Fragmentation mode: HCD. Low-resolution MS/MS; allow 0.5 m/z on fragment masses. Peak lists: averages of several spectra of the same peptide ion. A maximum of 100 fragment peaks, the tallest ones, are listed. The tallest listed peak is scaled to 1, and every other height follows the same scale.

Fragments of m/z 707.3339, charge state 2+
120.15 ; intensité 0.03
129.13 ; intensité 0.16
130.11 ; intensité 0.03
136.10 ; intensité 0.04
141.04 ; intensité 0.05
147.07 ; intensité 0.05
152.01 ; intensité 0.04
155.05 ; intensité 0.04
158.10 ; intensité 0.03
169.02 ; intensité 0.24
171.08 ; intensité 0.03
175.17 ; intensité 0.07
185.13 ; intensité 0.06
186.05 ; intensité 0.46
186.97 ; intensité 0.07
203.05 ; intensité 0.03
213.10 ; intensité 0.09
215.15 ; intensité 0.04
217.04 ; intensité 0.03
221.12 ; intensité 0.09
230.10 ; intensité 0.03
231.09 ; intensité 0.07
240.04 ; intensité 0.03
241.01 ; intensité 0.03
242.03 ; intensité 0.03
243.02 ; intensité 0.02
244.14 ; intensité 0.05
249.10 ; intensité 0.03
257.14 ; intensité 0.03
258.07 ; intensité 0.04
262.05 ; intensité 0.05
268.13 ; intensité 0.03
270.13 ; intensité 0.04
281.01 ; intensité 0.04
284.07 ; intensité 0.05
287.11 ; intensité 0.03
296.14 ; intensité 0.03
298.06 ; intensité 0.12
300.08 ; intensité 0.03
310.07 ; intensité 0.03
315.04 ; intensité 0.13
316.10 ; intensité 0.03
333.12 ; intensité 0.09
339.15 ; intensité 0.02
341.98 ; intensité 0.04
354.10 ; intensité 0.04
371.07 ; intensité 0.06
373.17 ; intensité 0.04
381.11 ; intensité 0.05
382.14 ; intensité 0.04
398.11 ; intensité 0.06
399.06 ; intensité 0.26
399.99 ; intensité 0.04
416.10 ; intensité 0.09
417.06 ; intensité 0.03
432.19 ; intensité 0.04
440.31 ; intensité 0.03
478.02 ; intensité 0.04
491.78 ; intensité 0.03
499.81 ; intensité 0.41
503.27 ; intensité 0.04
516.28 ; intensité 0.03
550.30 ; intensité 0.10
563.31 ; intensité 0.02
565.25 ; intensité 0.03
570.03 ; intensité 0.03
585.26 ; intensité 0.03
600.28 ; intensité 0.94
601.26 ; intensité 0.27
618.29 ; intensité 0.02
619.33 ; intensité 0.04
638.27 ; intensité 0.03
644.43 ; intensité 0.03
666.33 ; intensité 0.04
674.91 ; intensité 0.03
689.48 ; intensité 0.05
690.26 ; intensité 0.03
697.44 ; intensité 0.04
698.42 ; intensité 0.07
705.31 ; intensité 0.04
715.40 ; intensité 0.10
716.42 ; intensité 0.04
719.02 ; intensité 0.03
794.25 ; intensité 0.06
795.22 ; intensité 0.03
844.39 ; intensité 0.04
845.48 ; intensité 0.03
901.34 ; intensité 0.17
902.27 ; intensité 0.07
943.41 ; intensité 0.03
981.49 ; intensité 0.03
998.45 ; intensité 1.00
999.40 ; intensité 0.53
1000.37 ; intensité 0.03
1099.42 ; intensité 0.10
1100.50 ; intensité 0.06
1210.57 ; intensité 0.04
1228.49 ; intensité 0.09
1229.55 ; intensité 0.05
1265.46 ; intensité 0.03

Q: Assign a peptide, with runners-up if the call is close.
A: GQETPGEDPAVASR - 99%

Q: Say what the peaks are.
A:
b2-NH3 169.02
y1 175.17
b2 186.05
y2-H2O 244.14
y2 262.05
a3 287.11
b3-NH3 298.06
b3 315.04
y3 333.12
b4-H2O 398.11
b4-NH3 399.06
b4-NH3 isotope 399.99
b4 416.10
b4 isotope 417.06
y4 432.19
y10^2+ 499.81
y5 503.27
y11^2+ 550.30
y6 600.28
y6 isotope 601.26
y7 715.40
y7 isotope 716.42
y8 844.39
y9 901.34
y9 isotope 902.27
y10 998.45
y10 isotope 999.40
y11 1099.42
y11 isotope 1100.50
y12-H2O 1210.57
y12 1228.49
y12 isotope 1229.55

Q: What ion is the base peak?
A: m/z 998.45 = y10; the last 10 residues (PGEDPAVASR), charge 1+.

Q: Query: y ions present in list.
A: y1, y2, y3, y4, y5, y6, y7, y8, y9, y10, y11 and y12.